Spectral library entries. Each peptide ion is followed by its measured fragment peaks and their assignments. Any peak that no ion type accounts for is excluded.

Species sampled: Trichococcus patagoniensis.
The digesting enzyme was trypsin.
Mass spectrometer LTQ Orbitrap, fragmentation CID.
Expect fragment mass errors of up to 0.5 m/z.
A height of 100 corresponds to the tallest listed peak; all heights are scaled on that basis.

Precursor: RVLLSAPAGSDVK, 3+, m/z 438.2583
246.16=5.5 (y2)
311.39=12.5 (b6-H2O++)
337.16=74.9 (y7++)
372.63=6.2 (y8++)
404.47=16.7 (b8++)
505.29=13.2 (y5)
534.18=3.1 (b11++)
569.23=9.3 (b5)
570.29=1.2 (b5 iso1)
576.11=7.6 (y6)
640.24=100.0 (b6)
673.21=36.2 (y7)
ID confidence: 99%